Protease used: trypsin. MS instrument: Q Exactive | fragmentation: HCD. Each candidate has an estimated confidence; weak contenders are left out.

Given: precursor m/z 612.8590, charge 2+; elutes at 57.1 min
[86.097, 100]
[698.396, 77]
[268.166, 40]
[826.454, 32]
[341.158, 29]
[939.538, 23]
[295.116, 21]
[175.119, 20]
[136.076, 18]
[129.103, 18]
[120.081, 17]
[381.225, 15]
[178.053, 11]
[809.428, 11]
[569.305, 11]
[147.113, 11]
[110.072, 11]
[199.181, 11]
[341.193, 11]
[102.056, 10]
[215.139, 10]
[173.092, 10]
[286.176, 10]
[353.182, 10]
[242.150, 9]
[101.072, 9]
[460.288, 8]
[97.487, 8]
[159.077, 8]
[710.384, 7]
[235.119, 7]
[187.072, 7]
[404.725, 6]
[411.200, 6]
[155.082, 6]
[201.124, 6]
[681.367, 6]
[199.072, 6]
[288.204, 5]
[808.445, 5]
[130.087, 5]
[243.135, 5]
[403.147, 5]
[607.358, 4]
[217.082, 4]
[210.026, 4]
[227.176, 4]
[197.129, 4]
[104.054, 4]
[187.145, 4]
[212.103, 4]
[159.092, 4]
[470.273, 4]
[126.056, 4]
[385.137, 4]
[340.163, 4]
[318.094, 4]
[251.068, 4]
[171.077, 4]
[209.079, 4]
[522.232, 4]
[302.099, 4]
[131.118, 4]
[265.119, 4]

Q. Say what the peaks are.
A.
175.119: y1
288.204: y2
698.396: y6
826.454: y7
939.538: y8
470.273: y8(2+)
173.092: b2
286.176: b3
681.367: y6-NH3
809.428: y7-NH3
155.082: b2-H2O
268.166: b3-H2O
187.145: int(TI-CO)
197.129: int(TI-H2O)
199.181: int(II-CO)
212.103: int(PN)
215.139: int(TI)
227.176: int(II)
242.150: int(IQ)
340.163: int(QPN)
411.200: int(PNQA)
86.097: Imm-L/I
101.072: Imm-Q

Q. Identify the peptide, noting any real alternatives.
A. ATIIQPNQAIR [0.99]

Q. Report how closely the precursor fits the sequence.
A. m/z calculated: 612.8566. Resulting error: +3.9 ppm.